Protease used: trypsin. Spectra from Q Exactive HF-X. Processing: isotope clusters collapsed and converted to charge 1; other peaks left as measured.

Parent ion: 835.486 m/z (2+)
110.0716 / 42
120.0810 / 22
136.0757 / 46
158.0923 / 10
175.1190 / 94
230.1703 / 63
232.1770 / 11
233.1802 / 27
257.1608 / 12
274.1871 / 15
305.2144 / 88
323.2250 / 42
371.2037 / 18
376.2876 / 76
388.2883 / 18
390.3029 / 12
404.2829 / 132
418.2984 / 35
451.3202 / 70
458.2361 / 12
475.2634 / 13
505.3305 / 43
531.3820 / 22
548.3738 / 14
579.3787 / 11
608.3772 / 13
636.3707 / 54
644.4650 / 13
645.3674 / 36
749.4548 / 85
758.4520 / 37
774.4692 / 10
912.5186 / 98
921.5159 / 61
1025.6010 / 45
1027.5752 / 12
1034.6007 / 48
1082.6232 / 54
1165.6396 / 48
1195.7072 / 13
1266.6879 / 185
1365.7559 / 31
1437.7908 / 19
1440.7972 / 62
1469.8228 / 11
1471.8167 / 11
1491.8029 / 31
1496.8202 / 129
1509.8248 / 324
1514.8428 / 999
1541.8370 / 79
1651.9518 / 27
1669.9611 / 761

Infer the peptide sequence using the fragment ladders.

The precursor ion (m/z 835.486, charge 2+) has a neutral mass of 1668.957 Da.

For the y series, read from the C-terminus and start from water plus a proton (19.018):
y1 175.1190: +156.1012 = R
y2 274.1871: +99.0681 = V
y4 475.2634: +201.0763 = tentatively N + S, order unknown
y6 645.3674: +170.1040 = tentatively A + V, or G + L/I, order unknown
y7 758.4520: +113.0846 = L/I
y8 921.5159: +163.0639 = Y
y9 1034.6007: +113.0848 = L/I
y10 1165.6396: +131.0389 = M
y11 1266.6879: +101.0483 = T
Beyond the last y ion, up to the whole peptide (MH+): 403.28 = V with the terminal +304.21

b ions: N-terminus first, starting mass one proton (1.007):
b1 404.2829: +403.2756 = V with the terminal +304.21
b2 505.3305: +101.0476 = T
b3 636.3707: +131.0402 = M
b4 749.4548: +113.0841 = L/I
b5 912.5186: +163.0638 = Y
b6 1025.6010: +113.0824 = L/I
b7 1082.6232: +57.0222 = G
b8 1195.7072: +113.0840 = L/I

The steps fix [TMTpro]-VTMLYLGL(201.0763 Da)VR, where a mass stands for residues that they leave open. Any L could be I.

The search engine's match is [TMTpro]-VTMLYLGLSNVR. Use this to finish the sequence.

201.0763: SN, 201.075 by calculation
The whole peptide comes to 1668.956 Da, against 1668.957 measured.

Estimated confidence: confident, 99%
Explained peaks: {"imm Y": 136.08, "y1-NH3": 158.09, "y1": 175.12, "y2-NH3": 257.16, "y2": 274.19, "cleaved tag": 305.21, "y3-NH3": 371.20, "a1": 376.29, "b1": 404.28, "y4-NH3": 458.24, "y4": 475.26, "b2": 505.33, "a3": 608.38, "b3": 636.37, "y6": 645.37, "b4": 749.45, "y7": 758.45, "b5": 912.52, "y8": 921.52, "b6": 1025.60, "y9": 1034.60, "b7": 1082.62, "y10": 1165.64, "b8": 1195.71, "y11": 1266.69, "p": 1669.96}